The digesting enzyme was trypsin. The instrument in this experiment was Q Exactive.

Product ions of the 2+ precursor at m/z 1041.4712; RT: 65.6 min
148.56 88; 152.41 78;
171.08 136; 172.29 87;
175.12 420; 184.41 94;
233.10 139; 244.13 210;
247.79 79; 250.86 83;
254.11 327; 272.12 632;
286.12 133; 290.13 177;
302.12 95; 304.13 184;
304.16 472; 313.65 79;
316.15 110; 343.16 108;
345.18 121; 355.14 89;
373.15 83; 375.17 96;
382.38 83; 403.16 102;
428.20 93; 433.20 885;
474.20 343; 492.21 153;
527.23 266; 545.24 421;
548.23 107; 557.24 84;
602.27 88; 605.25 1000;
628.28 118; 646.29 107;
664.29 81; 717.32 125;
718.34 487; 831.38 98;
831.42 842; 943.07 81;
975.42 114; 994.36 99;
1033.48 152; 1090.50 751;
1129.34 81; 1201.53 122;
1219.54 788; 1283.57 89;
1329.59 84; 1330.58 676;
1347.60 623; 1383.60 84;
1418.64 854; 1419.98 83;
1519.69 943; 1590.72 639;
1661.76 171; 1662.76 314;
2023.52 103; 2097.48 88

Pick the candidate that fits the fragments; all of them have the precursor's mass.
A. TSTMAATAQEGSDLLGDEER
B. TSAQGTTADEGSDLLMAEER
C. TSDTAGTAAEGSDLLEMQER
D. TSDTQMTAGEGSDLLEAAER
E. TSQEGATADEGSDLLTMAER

Candidate A, TSTMAATAQEGSDLLGDEER.

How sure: 99%
Peak labels: 175.12 (y1 +R), 304.16 (y2 +E), 433.20 (y3 +E), 548.23 (y4 +D), 605.25 (y5 +G), 718.34 (y6 +L), 831.42 (y7 +L), 1033.48 (y9 +SD), 1090.50 (y10 +G), 1219.54 (y11 +E), 1347.60 (y12 +Q), 1418.64 (y13 +A), 1519.69 (y14 +T), 1590.72 (y15 +A), 1661.76 (y16 +A), 831.38 (y16^2+), 290.13 (b3 +TST), 492.21 (b5 +MA), 664.29 (b7 +AT), 1201.53 (y11-H2O), 1329.59 (y12-H2O), 1330.58 (y12-NH3), 171.08 (b2-H2O), 272.12 (b3-H2O), 403.16 (b4-H2O), 474.20 (b5-H2O), 545.24 (b6-H2O), 646.29 (b7-H2O), 717.32 (b8-H2O), 233.10 (internal-TM), 244.13 (internal-AAT), 286.12 (internal-TMA-H2O), 304.13 (internal-TMA), 316.15 (internal-SDL), 375.17 (internal-TMAA), 1662.76 (y16 isotope)